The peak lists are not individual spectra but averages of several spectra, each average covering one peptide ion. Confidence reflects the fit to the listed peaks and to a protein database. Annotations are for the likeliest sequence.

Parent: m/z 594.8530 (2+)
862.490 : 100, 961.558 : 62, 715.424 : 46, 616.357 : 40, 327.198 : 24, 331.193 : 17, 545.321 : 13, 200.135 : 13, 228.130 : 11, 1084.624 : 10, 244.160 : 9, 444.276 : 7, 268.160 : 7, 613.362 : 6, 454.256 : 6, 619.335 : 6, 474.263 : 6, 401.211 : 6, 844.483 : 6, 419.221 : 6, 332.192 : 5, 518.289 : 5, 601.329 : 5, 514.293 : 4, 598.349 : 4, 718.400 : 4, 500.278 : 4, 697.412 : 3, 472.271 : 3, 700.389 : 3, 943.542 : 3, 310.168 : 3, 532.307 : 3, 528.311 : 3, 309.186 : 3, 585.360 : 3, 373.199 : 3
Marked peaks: 244.160 y2 +PK, 331.193 y3 +S, 444.276 y4 +L, 545.321 y5 +T, 616.357 y6 +A, 715.424 y7 +V, 862.490 y8 +F, 961.558 y9 +V, 228.130 b2 +NL, 327.198 b3 +V, 474.263 b4 +F, 598.349 y6-H2O, 697.412 y7-H2O, 844.483 y8-H2O, 943.542 y9-H2O, 309.186 b3-H2O, 310.168 b3-NH3, 200.135 a2, 373.199 int(ATLS), 419.221 int(FVAT), 332.192 y3 M+1
Sequence: NLVFVATLSPK, almost certain
Elemental formula: C56H93N13O15
Calculated monoisotopic mass: 1187.6914 Da
Share of listed intensity explained: 83%
Bond coverage: 8 of 10

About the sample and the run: Taxon: Zea mays. The experiment used CID for fragmentation.